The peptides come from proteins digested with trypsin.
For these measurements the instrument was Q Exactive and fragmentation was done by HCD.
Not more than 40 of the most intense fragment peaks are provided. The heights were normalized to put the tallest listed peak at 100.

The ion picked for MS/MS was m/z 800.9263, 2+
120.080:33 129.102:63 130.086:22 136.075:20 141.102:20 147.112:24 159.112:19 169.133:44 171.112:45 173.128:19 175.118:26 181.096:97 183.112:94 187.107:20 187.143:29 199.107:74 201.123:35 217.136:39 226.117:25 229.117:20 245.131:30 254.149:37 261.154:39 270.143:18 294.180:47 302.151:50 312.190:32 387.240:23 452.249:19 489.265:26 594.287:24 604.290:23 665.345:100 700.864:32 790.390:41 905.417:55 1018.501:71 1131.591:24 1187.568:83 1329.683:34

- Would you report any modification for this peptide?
  The answer is no.

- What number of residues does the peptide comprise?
  15 residues.

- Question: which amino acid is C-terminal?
  That is lysine (K).

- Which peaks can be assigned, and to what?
  - 129.102: y1-H2O
- 130.086: y1-NH3
- 147.112: y1
- 159.112: int(SV-CO)
- 171.112: int(PT-CO)
- 173.128: a2
- 181.096: int(PT-H2O)
- 183.112: b2-H2O
- 187.107: int(SV)
- 199.107: int(PT)
- 201.123: b2
- 229.117: int(LD)
- 254.149: b3-H2O
- 261.154: y2
- 270.143: int(APT)
- 294.180: int(PTI-H2O)
- 312.190: int(PTI)
- 452.249: b5-H2O
- 489.265: y4
- 604.290: y5
- 665.345: y12++
- 700.864: y13++
- 790.390: y7
- 905.417: y8
- 1018.501: y9
- 1131.591: y10
- 1329.683: y12

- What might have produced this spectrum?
  LSAPTILDSVDDLNK, 99%

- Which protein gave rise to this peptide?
  Bm7075 (bma-pho-8, A0A0K0JQU1), residues 364 to 378.